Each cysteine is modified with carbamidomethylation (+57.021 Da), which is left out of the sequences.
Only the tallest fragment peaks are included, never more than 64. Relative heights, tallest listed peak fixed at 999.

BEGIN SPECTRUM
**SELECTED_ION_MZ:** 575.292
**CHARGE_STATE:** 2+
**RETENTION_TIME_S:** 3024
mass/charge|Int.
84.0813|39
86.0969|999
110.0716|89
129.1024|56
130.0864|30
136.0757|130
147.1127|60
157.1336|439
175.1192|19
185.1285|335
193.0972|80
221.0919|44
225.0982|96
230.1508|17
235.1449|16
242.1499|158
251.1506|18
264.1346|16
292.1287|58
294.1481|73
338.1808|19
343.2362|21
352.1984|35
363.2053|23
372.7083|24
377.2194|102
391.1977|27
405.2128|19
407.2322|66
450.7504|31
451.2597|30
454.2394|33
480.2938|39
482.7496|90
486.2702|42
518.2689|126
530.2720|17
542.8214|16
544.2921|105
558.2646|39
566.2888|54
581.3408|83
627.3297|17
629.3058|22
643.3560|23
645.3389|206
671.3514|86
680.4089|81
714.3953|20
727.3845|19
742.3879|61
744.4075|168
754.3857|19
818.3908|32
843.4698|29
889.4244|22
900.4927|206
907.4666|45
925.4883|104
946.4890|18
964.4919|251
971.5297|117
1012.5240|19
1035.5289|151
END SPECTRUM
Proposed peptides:
  HSPTGPPGFPR	0.90
Modifications: none | Calculated mass: 1148.5727 Da | Matched intensity: 8% | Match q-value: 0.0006 | Source protein: RNA-binding protein 10 (RBM10, P98175) | Residues: 88-98 | Protein's organism: Homo sapiens | Measured neutral mass: 1148.569 Da | Residues the ladder does not order: P3-T4, G5-P10
Interpreted peaks:
y1+ 175.1192
y7+ 727.3845
y9+ 925.4883
y10+ 1012.5240
b2+ 225.0982
y9-H2O++ 454.2394
parent-H2O++ 566.2888
H immonium 110.0716

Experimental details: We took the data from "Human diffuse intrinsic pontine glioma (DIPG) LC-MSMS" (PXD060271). Sample species: Homo sapiens. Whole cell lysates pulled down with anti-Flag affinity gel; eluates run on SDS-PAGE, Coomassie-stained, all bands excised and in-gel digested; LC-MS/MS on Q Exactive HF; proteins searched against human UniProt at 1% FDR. Proteins were cut into peptides with trypsin. The spectra come from Q Exactive HF, and fragmentation was by HCD.